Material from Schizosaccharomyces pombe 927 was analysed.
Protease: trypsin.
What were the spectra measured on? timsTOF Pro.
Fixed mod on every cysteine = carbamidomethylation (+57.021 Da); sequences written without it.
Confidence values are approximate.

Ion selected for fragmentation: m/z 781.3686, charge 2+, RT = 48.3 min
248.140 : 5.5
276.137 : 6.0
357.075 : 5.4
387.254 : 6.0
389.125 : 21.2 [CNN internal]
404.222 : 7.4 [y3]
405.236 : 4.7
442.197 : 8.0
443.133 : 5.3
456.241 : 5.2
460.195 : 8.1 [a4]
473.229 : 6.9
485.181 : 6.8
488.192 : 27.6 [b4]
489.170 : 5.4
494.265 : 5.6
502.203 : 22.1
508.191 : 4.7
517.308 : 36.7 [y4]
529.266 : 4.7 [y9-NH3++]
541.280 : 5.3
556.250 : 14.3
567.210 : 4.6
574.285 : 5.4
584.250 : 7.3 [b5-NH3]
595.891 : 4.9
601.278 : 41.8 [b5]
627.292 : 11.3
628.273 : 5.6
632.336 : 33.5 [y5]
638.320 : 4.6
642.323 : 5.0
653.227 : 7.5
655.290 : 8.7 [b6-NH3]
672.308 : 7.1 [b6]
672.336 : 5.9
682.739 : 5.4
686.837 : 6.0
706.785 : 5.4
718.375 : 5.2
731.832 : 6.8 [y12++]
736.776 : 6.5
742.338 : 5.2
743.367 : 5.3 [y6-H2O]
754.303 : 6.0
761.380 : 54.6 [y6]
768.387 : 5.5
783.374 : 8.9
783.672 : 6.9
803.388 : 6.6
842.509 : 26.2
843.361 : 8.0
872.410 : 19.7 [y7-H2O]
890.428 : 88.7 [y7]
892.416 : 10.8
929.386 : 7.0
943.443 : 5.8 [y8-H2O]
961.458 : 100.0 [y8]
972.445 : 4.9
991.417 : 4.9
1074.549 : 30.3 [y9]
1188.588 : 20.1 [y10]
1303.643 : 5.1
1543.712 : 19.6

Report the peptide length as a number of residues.
Number of residues: 13.

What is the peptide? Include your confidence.
VCNNLAEEDIQTR [99%]

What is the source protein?
Protein dop1 (dop1, Q9C0Z4), residues 207 to 219.

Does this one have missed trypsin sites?
No, none.

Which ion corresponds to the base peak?
m/z 961.458 is identified as y8, representing the last 8 residues (AEEDIQTR), charge 1+.